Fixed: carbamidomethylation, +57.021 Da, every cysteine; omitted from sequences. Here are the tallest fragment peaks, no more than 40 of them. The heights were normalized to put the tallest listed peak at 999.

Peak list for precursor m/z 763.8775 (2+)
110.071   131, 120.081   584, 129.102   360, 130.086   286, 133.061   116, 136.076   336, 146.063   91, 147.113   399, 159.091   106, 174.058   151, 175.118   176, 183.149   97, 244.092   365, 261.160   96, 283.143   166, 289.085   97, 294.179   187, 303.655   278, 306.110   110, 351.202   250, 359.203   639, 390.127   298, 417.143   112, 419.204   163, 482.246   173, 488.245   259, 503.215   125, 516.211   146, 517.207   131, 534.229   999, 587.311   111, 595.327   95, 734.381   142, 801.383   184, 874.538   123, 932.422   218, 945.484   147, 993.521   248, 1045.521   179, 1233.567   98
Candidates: {"RFDDPGLMLMGFK": 0.99}
PTMs: none
Formula: C69H107N17O18S2
Theoretical neutral mass: 1525.7421 Da
Backbone bonds with an ion: 8 of 12
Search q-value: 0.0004
Protein match: X-ray repair cross-complementing protein 6 (XRCC6, P12956)
Protein's organism: Homo sapiens
Assigned peaks:
120.08,imm F
129.10,y1-H2O
130.09,y1-NH3
147.11,y1
294.18,y2
351.20,y3
419.20,b3
482.25,y4
516.21,b4-H2O
517.21,b4-NH3
534.23,b4
595.33,y5
801.38,b7
932.42,b8
993.52,y9
1045.52,b9
1233.57,b11

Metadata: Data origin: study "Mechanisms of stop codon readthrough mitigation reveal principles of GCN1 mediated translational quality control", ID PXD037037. The study's record names Caenorhabditis elegans and Homo sapiens. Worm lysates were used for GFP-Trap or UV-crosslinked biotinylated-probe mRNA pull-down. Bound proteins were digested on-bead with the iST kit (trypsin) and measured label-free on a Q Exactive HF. The sample was digested using trypsin. MS/MS on Q Exactive HF, fragmentation by HCD.